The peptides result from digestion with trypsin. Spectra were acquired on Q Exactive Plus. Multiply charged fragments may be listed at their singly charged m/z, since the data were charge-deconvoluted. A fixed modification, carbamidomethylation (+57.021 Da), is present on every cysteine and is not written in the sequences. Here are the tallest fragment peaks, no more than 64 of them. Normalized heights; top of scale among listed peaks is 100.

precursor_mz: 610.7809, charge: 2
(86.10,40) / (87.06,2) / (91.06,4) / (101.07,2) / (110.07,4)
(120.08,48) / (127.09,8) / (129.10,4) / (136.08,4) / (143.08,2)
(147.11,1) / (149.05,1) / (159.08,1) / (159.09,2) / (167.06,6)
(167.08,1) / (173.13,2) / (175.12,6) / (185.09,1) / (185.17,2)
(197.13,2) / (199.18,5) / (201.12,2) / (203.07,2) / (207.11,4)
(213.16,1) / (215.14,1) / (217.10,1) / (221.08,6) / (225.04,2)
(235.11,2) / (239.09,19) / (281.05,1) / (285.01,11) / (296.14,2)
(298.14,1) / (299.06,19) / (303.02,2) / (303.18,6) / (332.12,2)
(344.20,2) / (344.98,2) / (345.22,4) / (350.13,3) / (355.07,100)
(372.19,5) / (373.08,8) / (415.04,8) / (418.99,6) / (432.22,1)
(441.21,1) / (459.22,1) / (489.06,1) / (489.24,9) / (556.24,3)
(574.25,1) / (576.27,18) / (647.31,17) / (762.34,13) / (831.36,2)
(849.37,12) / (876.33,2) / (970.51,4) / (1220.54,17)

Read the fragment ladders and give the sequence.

The precursor's neutral mass is 1219.547 Da, given m/z 610.7809 and charge 2+.

y ladder, starting at 19.018 for water plus a proton, read from the C-terminus:
y1 175.12: +156.10 = R
y2 303.18: +128.06 = Q
y3 432.22: +129.04 = E
y4 489.24: +57.02 = G
y5 576.27: +87.03 = S
y6 647.31: +71.04 = A
y7 762.34: +115.03 = D
y8 849.37: +87.03 = S
Spacing between the final y ion and MH+: 371.18 = a gap (residues unknown)

b ladder (N-terminus first), start = proton (1.007):
b 372.19: +371.18 = a gap (residues unknown)
b 459.22: +87.03 = S
b 574.25: +115.03 = D

That gives [371.18]SDASGEQR; these steps do not settle the rest.

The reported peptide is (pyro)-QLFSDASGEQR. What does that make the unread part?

371.18 Da is (pyro)-QLF, whose residues add up to 371.185.
Total: 1219.547 Da calculated, 1219.547 Da from the precursor.

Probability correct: 99%
Fragment assignments: 86.10 immonium L/I | 101.07 immonium Q | 120.08 immonium F | 159.08 internal AS | 175.12 y(1) | 197.13 a(2) | 203.07 internal SD | 207.11 b(2)-H2O | 217.10 internal FS-H2O | 235.11 internal FS | 303.18 y(2) | 332.12 internal FSD-H2O | 344.20 a(3) | 350.13 internal FSD | 372.19 b(3) | 432.22 y(3) | 441.21 b(4)-H2O | 459.22 b(4) | 489.24 y(4) | 556.24 b(5)-H2O | 574.25 b(5) | 576.27 y(5) | 647.31 y(6) | 762.34 y(7) | 831.36 y(8)-H2O | 849.37 y(8)